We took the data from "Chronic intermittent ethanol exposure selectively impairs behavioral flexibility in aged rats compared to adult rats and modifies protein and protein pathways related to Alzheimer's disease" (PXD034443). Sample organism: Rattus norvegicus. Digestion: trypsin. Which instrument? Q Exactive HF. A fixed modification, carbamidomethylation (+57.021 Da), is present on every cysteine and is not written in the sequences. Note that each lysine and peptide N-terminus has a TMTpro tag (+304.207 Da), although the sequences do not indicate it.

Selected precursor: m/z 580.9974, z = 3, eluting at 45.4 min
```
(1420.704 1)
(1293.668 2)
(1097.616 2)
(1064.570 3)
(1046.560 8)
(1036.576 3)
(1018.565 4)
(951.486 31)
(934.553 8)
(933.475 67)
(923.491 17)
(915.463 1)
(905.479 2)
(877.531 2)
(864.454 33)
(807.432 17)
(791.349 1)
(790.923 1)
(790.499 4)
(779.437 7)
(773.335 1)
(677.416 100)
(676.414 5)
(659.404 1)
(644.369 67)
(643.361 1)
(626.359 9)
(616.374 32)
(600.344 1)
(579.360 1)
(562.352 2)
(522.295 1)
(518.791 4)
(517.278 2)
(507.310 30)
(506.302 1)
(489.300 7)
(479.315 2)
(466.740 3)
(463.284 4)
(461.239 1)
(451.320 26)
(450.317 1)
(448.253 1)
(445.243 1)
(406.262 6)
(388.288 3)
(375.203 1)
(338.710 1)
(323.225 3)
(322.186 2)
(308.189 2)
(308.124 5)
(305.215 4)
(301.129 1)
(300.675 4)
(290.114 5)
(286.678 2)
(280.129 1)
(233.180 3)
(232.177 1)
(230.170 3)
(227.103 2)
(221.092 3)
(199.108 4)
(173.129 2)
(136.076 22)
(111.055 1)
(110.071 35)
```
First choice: TTHYGSLPQ(+0.98)K (almost certain, 98%)
PTMs: deamidation on Q9
Intensity explained: 89%
Backbone bonds with an ion: 8 of 9
From protein: Myelin basic protein (Mbp, P02688)
Residues: 91-100
Species: Rattus norvegicus
Peak annotations: [(110.07, "imm. H"), (136.08, "imm. Y"), (199.11, "internal PQ(+0.98)-CO"), (221.09, "internal YG"), (227.10, "internal PQ(+0.98)"), (290.11, "internal YGS-H2O"), (301.13, "internal HY"), (305.22, "tag ion"), (308.12, "internal YGS"), (406.26, "b1"), (451.32, "y1"), (479.32, "a2"), (489.30, "b2-H2O"), (507.31, "b2"), (562.35, "y2-H2O"), (616.37, "a3"), (626.36, "b3-H2O"), (644.37, "b3"), (659.40, "y3-H2O"), (677.42, "y3"), (779.44, "a4"), (790.50, "y4"), (807.43, "b4"), (864.45, "b5"), (877.53, "y5"), (923.49, "a6"), (933.48, "b6-H2O"), (934.55, "y6"), (951.49, "b6"), (1036.58, "a7"), (1046.56, "b7-H2O"), (1064.57, "b7"), (1097.62, "y7")]